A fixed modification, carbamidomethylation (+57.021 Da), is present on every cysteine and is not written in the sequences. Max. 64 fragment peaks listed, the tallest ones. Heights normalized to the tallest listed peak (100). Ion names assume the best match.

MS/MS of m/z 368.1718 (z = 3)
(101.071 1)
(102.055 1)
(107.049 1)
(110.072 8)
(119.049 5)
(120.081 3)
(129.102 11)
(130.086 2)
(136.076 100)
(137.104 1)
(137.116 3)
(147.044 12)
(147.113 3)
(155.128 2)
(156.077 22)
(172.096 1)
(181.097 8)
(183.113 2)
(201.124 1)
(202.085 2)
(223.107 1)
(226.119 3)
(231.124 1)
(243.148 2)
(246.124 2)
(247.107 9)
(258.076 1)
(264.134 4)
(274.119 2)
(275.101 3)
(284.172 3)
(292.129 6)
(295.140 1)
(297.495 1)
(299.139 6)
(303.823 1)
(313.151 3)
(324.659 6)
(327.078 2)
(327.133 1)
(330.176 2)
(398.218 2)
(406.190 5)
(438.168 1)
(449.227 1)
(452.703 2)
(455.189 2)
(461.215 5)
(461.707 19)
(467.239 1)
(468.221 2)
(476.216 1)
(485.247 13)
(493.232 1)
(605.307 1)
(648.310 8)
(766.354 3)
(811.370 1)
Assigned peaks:
101.071 → imm Q
110.072 → imm H
136.076 → imm Y
156.077 → y1
264.134 → a2
274.119 → b2-H2O
275.101 → b2-NH3
284.172 → y2
292.129 → b2
299.139 → YY-CO internal
324.659 → y5++
327.133 → YY internal
330.176 → SNK internal
398.218 → y3
406.190 → y6++
438.168 → b3-NH3
455.189 → b3
461.215 → y7-H2O++
461.707 → y7-NH3++
467.239 → y4-H2O
468.221 → y4-NH3
485.247 → y4
648.310 → y5
811.370 → y6
Peptide matches:
1) YQYYSNKH: very strong
Mods: none
Formula: C51H67N13O15
Calculated monoisotopic mass: 1101.4880 Da
Precursor error: +5.1 ppm
From protein: Phospholipase A2, membrane associated (PLA2G2A, P14555)
Organism: Homo sapiens
Neutral mass: 1101.494 Da

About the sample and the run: Sample: Homo sapiens. Fragmented using HCD.